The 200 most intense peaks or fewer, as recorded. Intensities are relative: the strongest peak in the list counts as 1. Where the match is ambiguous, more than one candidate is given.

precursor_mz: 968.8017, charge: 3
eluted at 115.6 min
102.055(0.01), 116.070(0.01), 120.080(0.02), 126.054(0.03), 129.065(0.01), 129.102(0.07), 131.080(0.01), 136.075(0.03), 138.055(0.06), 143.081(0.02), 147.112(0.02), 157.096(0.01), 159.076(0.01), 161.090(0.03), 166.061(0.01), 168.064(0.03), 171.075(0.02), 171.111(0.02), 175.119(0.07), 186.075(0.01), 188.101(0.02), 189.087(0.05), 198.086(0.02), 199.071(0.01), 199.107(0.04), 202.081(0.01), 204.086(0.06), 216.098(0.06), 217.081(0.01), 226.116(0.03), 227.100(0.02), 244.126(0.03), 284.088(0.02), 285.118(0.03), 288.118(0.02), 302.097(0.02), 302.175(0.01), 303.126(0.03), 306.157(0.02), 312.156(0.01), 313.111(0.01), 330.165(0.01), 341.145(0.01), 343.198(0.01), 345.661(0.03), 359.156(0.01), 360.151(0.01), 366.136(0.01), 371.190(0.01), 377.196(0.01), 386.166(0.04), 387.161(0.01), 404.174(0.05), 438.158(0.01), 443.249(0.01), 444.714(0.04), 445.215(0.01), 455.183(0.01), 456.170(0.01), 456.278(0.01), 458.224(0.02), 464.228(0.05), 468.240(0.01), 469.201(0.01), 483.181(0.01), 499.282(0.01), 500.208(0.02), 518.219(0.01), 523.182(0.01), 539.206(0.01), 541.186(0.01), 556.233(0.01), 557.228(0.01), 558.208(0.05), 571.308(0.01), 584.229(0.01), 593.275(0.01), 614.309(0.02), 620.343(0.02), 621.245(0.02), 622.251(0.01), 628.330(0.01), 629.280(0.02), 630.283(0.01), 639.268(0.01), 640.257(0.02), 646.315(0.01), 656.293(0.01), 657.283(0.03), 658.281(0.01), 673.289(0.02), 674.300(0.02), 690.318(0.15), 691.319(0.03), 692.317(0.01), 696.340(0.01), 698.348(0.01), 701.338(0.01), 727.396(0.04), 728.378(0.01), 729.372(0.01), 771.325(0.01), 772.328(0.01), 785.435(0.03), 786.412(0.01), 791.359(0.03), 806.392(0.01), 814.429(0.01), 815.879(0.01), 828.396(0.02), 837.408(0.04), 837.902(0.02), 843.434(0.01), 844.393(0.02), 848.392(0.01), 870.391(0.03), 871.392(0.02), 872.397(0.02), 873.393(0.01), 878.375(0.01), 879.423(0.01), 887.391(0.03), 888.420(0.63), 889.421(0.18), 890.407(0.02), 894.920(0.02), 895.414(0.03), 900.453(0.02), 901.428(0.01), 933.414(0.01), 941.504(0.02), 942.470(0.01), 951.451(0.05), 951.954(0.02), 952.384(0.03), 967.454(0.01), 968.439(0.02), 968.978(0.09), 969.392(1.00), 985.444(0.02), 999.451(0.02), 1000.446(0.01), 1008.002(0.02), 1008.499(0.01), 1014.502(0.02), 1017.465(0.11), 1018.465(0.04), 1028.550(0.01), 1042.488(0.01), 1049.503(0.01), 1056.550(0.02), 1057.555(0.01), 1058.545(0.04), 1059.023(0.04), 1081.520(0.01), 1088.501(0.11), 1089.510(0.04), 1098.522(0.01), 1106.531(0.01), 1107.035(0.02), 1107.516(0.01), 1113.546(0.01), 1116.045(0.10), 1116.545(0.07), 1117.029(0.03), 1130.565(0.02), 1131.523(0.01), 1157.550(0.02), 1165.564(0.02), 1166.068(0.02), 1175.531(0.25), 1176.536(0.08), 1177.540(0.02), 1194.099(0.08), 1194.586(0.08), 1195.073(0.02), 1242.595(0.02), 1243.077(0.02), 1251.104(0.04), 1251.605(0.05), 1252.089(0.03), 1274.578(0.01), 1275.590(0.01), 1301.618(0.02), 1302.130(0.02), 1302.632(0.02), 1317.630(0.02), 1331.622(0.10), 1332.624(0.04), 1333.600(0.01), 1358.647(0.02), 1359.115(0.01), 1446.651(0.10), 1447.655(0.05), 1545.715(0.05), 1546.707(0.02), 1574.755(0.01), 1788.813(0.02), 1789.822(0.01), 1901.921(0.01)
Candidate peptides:
- TSNTNGVDTILDKVDGVSAEPTPESW[Oxidation]R (likely, 70%)
Annotated peaks:
102.055	immonium E
129.102	int. GV-CO
131.080	int. SA-CO
157.096	int. GV
159.076	int. SA
161.090	a2
171.075	b2-H2O
171.111	int. PT-CO
175.119	y1
188.101	int. NT-CO
189.087	b2
198.086	int. NT-H2O
199.071	int. DT-H2O
199.107	int. PT
202.081	int. SN
216.098	int. NT
217.081	int. DT
227.100	int. EP
244.126	int. DK
285.118	b3-H2O
288.118	int. SAE
303.126	b3
312.156	int. DTI-H2O
330.165	int. DTI
343.198	int. DKV
345.661	y5(2+)
359.156	int. DGVS
371.190	int. VDGV
377.196	y2
386.166	b4-H2O
387.161	int. NTNG
404.174	b4
443.249	int. DTIL
444.714	y7(2+)
445.215	y7(2+) iso1
456.278	int. LDKV
458.224	int. DKVD
464.228	y3
500.208	b5-H2O
518.219	b5
557.228	b6-H2O
558.208	b6-NH3
593.275	y4
629.280	y11-NH3(2+)
646.315	a7
656.293	b7-H2O
657.283	b7-NH3
658.281	b7-NH3 iso1
673.289	y5-NH3
674.300	b7
690.318	y5
691.319	y5 iso1
692.317	y5 iso2
771.325	b8-H2O
791.359	y6
828.396	y15-H2O(2+)
837.408	y15(2+)
837.902	y15(2+) iso1
870.391	y7-H2O
871.392	y7-H2O iso1
888.420	y7
889.421	y7 iso1
894.920	y16(2+)
895.414	y16(2+) iso1
900.453	b18-NH3(2+)
942.470	y17-H2O(2+)
951.451	y17(2+)
951.954	y17(2+) iso1
985.444	b10-H2O
999.451	y8-H2O
1000.446	y8-H2O iso1
1008.002	y18(2+)
1008.499	y18(2+) iso1
1017.465	y8
1018.465	y8 iso1
1049.503	y19-H2O(2+)
1058.545	y19(2+)
1088.501	y9
1089.510	y9 iso1
1098.522	b11-H2O
1107.035	y20-H2O(2+)
1107.516	y20-NH3(2+)
1116.045	y20(2+)
1116.545	y20(2+) iso1
1165.564	y21(2+)
1166.068	y21(2+) iso1
1175.531	y10
1176.536	y10 iso1
1177.540	y10 iso2
1194.099	y22(2+)
1242.595	y23-NH3(2+)
1251.104	y23(2+)
1251.605	y23(2+) iso1
1274.578	y11
1275.590	y11 iso1
1301.618	y24(2+)
1302.130	y24(2+) iso1
1302.632	y24(2+) iso2
1331.622	y12
1332.624	y12 iso1
1358.647	y25(2+)
1446.651	y13
1447.655	y13 iso1
1545.715	y14
1546.707	y14 iso1
1788.813	y16
1789.822	y16 iso1
1901.921	y17

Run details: Species sampled: Mus musculus. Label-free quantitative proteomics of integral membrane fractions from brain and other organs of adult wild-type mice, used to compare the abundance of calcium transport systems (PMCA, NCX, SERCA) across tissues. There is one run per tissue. Digestion enzyme: trypsin.